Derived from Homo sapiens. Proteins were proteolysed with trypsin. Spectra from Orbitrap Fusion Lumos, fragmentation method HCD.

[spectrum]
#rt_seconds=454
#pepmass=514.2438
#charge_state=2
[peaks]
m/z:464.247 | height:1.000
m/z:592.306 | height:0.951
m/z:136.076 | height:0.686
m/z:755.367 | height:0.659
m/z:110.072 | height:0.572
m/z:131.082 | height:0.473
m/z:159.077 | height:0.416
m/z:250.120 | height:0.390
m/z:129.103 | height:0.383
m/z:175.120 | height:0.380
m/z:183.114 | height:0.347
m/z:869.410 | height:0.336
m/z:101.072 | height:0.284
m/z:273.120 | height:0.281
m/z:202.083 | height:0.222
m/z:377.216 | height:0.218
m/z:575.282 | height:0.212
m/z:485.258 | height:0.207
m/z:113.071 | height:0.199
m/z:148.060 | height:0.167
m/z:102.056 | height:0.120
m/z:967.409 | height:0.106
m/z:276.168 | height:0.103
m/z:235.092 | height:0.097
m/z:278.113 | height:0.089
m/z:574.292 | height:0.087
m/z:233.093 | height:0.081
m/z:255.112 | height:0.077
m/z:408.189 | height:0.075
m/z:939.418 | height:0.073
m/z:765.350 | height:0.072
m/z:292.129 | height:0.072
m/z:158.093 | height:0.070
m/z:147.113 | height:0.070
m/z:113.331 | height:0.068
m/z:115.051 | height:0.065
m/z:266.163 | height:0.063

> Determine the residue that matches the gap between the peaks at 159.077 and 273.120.
Gap: 114.043 | Match: asparagine (N) | Residue mass: 114.043

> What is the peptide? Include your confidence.
ASNYQSTTR (confidence 0.99)

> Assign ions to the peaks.
* 101.072 = imm Q
* 131.082 = a2
* 136.076 = imm Y
* 158.093 = y1-NH3
* 159.077 = b2
* 175.120 = y1
* 202.083 = internal-SN
* 250.120 = internal-NY-CO
* 255.112 = b3-H2O
* 273.120 = b3
* 276.168 = y2
* 278.113 = internal-NY
* 292.129 = internal-YQ
* 377.216 = y3
* 464.247 = y4
* 574.292 = y5-H2O
* 575.282 = y5-NH3
* 592.306 = y5
* 755.367 = y6
* 869.410 = y7
* 939.418 = y8-NH3

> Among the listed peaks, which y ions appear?
y1, y2, y3, y4, y5, y6 and y7.

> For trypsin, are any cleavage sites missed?
It has none.